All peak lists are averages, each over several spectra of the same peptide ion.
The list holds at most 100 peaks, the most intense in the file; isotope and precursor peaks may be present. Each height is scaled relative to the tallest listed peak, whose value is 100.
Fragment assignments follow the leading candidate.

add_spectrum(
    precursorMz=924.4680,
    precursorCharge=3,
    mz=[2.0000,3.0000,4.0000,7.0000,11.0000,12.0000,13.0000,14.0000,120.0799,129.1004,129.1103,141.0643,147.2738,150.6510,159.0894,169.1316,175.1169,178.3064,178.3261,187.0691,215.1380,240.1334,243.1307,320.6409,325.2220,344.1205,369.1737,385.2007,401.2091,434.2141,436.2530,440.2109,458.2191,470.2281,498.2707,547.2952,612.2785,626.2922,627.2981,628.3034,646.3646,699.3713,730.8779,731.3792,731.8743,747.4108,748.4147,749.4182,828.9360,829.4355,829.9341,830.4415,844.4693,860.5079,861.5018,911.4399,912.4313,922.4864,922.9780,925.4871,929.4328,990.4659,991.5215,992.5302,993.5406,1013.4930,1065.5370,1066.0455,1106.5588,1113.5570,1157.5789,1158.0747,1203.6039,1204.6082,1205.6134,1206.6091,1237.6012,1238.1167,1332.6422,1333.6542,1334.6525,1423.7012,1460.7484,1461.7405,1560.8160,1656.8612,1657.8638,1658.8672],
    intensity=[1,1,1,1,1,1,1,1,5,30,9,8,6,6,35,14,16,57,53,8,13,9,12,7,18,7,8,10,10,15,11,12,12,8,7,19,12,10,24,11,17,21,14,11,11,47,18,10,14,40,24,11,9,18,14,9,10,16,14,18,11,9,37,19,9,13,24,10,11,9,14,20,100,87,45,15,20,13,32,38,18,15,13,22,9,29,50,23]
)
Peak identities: 129.1103 (imm. R) | 159.0894 (imm. W) | 175.1169 (y1) | 187.0691 (b2) | 215.1380 (int LT) | 325.2220 (int PVK) | 344.1205 (int PDM) | 434.2141 (y3) | 440.2109 (b5-H2O) | 458.2191 (b5) | 547.2952 (y4) | 626.2922 (b6-H2O) | 646.3646 (y5) | 730.8779 (y12(2+)) | 731.3792 (y12(2+) 13C) | 731.8743 (y12(2+) 13C2) | 747.4108 (y6) | 748.4147 (y6 13C) | 749.4182 (y6 13C2) | 828.9360 (y14(2+)) | 929.4328 (b9) | 991.5215 (y8) | 992.5302 (y8 13C) | 993.5406 (y8 13C2) | 1106.5588 (y9) | 1157.5789 (y19(2+)) | 1158.0747 (y19(2+) 13C) | 1203.6039 (y10) | 1204.6082 (y10 13C) | 1205.6134 (y10 13C2) | 1206.6091 (y10 13C3) | 1332.6422 (y11) | 1333.6542 (y11 13C) | 1334.6525 (y11 13C2) | 1460.7484 (y12) | 1461.7405 (y12 13C) | 1656.8612 (y14) | 1657.8638 (y14 13C) | 1658.8672 (y14 13C2)
Best match: ADLGTWGDLWPVKEPDMLTVIMQR
Confidence: 99%
Mods: none; Share of listed intensity explained: 59%; Organism: Escherichia coli

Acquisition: The sample is from Escherichia coli. The method of fragmentation was HCD.